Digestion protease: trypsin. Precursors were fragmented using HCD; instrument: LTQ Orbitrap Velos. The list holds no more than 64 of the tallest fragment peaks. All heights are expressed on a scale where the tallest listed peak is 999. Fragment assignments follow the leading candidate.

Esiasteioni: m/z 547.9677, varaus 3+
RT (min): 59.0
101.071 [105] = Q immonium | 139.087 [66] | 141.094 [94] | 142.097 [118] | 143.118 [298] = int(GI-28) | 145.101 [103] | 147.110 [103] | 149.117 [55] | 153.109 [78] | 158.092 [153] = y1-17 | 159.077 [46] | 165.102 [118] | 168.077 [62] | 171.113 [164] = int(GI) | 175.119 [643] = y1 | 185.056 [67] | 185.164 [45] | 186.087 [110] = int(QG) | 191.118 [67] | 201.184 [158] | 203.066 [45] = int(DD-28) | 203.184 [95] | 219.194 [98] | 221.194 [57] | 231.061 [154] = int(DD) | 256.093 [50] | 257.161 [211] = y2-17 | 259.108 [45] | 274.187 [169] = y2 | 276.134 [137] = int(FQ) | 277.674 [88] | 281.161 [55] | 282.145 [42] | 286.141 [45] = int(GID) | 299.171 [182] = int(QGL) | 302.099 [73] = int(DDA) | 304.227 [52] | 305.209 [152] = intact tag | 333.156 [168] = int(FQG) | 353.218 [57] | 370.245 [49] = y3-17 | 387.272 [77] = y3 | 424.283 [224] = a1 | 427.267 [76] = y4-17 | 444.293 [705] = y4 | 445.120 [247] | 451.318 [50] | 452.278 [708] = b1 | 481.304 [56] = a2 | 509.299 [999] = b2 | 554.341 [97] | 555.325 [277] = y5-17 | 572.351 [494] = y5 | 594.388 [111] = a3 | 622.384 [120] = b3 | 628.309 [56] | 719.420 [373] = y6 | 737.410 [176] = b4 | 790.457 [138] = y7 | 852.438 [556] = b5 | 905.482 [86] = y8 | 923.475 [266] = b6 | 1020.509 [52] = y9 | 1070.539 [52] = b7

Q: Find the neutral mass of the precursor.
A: 1640.881 Da, from (m/z − 1.00728) × 3.

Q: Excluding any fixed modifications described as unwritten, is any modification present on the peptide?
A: Yes. On the peptide: an iTRAQ 8-plex tag on the N-terminus.

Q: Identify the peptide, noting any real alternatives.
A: {"[iTRAQ8plex]-FGIDDAFQGLVR": "very high"}

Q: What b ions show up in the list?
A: b1, b2, b3, b4, b5, b6 and b7.

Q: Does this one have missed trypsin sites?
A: No.

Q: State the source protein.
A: GTP-binding protein Rit2 (Rit2, Q5BJQ5, Rattus norvegicus), residues 168 to 179.

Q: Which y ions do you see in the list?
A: y1, y2, y3, y4, y5, y6, y7, y8 and y9.